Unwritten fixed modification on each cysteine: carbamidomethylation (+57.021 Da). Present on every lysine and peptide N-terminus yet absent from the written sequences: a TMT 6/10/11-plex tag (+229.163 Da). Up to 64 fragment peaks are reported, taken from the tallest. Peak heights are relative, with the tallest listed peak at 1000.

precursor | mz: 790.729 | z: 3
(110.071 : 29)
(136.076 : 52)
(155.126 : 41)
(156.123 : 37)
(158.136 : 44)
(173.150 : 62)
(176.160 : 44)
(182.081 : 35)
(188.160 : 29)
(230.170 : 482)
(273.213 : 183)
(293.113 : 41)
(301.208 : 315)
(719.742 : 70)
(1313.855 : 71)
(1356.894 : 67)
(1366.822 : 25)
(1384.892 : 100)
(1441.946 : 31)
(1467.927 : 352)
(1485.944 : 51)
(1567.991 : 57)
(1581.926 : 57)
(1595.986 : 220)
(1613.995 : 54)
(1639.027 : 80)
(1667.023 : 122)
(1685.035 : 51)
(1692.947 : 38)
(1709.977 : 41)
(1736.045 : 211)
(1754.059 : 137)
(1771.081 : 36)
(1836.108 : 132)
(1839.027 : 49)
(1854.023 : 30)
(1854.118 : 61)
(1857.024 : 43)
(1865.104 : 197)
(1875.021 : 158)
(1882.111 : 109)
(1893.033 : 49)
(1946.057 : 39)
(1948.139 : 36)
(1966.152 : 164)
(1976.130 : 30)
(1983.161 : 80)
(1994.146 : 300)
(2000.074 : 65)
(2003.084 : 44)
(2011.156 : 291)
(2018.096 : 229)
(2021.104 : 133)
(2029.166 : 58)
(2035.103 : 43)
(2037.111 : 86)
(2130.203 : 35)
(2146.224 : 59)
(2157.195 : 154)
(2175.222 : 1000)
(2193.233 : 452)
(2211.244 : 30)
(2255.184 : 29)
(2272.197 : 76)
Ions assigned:
301.208	b1
1313.855	b7
1384.892	b8
1485.944	b9
1613.995	b10
1685.035	b11
1467.927	b9-H2O
1595.986	b10-H2O
1667.023	b11-H2O
1754.059	b12-H3PO4
1882.111	b13-H3PO4
2011.156	b14-H3PO4
273.213	a1
1356.894	a8
136.076	Y immonium
230.170	cleaved tag
Possible identities:
* APSGGKKATQAS[Phospho]QEY[Phospho]: 0.50
* APSGGKKAT[Phospho]QAS[Phospho]QEY: 0.40
These differ only in where the modification sits.
From protein: Histone H2AX (H2AX, P16104); Neutral mass: 2369.165 Da

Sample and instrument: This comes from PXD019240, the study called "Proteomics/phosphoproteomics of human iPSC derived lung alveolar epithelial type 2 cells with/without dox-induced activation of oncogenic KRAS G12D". The sample material stems from Homo sapiens. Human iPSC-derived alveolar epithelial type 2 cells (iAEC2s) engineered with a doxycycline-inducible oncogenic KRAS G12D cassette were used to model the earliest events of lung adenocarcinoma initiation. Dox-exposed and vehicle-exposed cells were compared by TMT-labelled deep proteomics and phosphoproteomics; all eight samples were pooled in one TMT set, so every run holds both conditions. Conditions of this sample: strain: iPSC line with NKX2-1 GFP and SFTPC tdTomato reporters; material: iPSC-derived alveolar epithelial type 2 cells; genotype: doxycycline-inducible KRAS G12D in AAVS1; extract: phosphopeptide enrichment; tmt mix: doxycycline vs vehicle. Protease: trypsin. Acquisition was done on Q Exactive HF-X. These are deconvoluted peaks, so an ion of higher charge, the precursor included, can appear at its 1+ m/z.